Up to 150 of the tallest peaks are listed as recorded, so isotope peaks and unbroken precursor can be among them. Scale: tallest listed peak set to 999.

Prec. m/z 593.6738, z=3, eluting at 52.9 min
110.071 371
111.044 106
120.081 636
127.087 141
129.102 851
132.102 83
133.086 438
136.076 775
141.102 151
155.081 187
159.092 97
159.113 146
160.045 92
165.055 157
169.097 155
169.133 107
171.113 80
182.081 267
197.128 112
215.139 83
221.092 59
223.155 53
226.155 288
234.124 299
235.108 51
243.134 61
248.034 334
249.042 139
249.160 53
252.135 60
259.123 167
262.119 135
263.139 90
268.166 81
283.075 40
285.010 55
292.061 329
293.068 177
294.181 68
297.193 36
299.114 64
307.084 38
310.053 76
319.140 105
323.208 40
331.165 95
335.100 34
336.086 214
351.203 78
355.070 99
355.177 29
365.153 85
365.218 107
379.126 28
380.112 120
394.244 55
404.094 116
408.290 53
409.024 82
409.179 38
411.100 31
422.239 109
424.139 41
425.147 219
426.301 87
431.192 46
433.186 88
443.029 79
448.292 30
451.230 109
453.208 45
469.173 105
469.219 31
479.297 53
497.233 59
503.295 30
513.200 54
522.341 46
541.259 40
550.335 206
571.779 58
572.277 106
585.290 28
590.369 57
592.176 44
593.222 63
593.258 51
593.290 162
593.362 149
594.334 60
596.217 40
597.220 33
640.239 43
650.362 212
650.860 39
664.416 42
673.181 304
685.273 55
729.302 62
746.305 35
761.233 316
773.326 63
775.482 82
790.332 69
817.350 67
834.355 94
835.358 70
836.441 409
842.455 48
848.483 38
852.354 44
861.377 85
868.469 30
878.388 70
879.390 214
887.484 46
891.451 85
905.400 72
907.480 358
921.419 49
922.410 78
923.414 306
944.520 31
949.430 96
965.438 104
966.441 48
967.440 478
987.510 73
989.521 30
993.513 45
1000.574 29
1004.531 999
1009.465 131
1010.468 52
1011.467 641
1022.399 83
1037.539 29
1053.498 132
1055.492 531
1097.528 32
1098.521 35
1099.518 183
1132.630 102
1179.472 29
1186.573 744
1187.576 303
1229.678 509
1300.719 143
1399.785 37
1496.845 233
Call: KGPPVAPKPAWFRQSL (confidence 99%)
Modified residues: none
Molecular formula: C85H131N23O19
Theoretical neutral mass: 1777.9992 Da
Bonds covered: 11 of 15
Protein: Pro-interleukin-16 (IL16, Q14005)
Location: 781-796
Species: Homo sapiens
Neutral mass: 1778.000 Da
Order not shown by the fragments: K1-P3, R13-S15
Fragment assignments: 120.081 F immonium; 132.102 y1; 133.086 b3-H2O^2+; 159.092 W immonium; 169.097 b2-NH3; 252.135 int GPP; 268.166 int PVA; 294.181 int PPV; 297.193 int APK; 323.208 int PKP; 351.203 int GPPV; 355.177 int PAW; 365.218 int PPVA; 394.244 int APKP; 479.297 b5; 503.295 y4; 522.341 a6; 550.335 b6; 590.369 int PPVAPK; 650.362 y5; 775.482 b8; 836.441 y6; 907.480 y7; 987.510 y8-NH3; 1004.531 y8; 1132.630 y9; 1229.678 y10; 1300.719 y11; 1399.785 y12; 1496.845 y13

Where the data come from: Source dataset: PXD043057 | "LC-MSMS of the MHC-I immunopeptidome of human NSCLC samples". organism=Homo sapiens. The peptides were not produced by a protease digestion step. Run on orbitrap.